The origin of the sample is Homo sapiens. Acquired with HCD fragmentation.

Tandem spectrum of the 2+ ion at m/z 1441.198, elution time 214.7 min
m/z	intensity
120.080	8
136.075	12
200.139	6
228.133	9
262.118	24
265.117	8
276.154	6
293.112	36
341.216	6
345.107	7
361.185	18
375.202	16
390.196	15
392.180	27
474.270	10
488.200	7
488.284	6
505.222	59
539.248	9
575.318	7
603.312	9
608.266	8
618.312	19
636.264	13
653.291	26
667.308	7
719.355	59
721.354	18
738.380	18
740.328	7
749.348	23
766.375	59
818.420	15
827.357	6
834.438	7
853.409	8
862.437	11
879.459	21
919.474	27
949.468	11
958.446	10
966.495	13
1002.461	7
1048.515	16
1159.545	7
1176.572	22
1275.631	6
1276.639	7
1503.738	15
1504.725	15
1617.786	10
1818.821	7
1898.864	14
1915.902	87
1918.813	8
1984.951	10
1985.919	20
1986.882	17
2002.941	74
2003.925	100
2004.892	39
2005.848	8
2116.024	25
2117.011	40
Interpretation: YEVFNIISPSNNGGNVQETVTIDNEK (confidence 99%)
Theoretical neutral mass: 2880.3777 Da
Bonds covered: 20 of 25
Protein: Gastrokine-2 (GKN2, Q86XP6)
Residues whose order the peaks leave open: Y1-E2, S10-N11, G13-N15, E25-K26
Identified fragments:
| m/z | ion |
|---|---|
| 120.080 | Imm-F |
| 136.075 | Imm-Y |
| 200.139 | internal NI-CO |
| 228.133 | internal NI |
| 262.118 | internal FN |
| 265.117 | a2 |
| 276.154 | y2 |
| 293.112 | b2 |
| 341.216 | internal NII |
| 361.185 | internal VFN |
| 375.202 | internal FNI |
| 390.196 | y3 |
| 392.180 | b3 |
| 474.270 | internal VFNI |
| 488.200 | y4-NH3 |
| 488.284 | internal FNII |
| 505.222 | y4 |
| 539.248 | b4 |
| 618.312 | y5 |
| 636.264 | b5-NH3 |
| 653.291 | b5 |
| 719.355 | y6 |
| 738.380 | a6 |
| 749.348 | b6-NH3 |
| 766.375 | b6 |
| 818.420 | y7 |
| 862.437 | b7-NH3 |
| 879.459 | b7 |
| 919.474 | y8 |
| 949.468 | b8-NH3 |
| 958.446 | y18 2+ |
| 966.495 | b8 |
| 1048.515 | y9 |
| 1159.545 | y10-NH3 |
| 1176.572 | y10 |
| 1275.631 | y11 |
| 1276.639 | y11 isotope |
| 1503.738 | y14 |
| 1617.786 | y15 |
| 1818.821 | y17 |
| 1898.864 | y18-NH3 |
| 1915.902 | y18 |
| 1984.951 | y19-H2O |
| 1985.919 | y19-NH3 |
| 2002.941 | y19 |
| 2116.024 | y20 |
| 2117.011 | y20 isotope |